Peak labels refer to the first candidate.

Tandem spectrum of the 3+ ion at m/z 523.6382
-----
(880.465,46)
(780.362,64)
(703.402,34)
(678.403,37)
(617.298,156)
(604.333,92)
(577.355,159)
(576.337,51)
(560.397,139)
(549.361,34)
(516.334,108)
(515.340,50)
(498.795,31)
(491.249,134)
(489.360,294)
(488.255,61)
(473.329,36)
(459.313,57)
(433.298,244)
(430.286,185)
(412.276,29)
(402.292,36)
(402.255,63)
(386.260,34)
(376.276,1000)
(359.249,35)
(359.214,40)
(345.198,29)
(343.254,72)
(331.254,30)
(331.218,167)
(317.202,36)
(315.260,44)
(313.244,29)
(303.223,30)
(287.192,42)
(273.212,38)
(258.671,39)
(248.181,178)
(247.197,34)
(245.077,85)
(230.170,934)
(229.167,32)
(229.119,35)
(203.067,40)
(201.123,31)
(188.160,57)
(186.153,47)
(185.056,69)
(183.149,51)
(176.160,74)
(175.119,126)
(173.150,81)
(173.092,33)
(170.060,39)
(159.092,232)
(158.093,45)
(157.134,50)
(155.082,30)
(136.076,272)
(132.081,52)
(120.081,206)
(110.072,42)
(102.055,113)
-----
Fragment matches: 376.276 y1 +K(+229.16) | 489.360 y2 +L | 560.397 y3 +A | 331.218 b1 +(+229.16)-T | 430.286 b2 +V | 577.355 b3 +F | 678.403 b4 +T | 880.465 b6 +SD | 359.249 y1-NH3 | 412.276 b2-H2O | 303.223 a1 | 402.292 a2 | 549.361 a3 | 102.055 immonium E | 120.081 immonium F | 230.170 intact tag
What it could be:
- (+229.16)-TVFTSDEALK(+229.16) (prob. 99%)
Modified residues: a TMT 6/10/11-plex tag on the N-terminus and a TMT 6/10/11-plex tag on K10; Molecular formula: C65[13C]8H119N13[15N]2O22; Theoretical neutral mass: 1567.8863 Da; Explained intensity: 51%; Bonds covered: 8 of 9; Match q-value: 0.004; Observed mass: 1567.893 Da; Residues the ladder does not order: S5-D6

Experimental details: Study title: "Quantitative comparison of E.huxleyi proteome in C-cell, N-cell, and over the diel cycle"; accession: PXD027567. The sample comes from Emiliania huxleyi. The sample was digested using trypsin. Spectra from Q Exactive HF, fragmentation method HCD.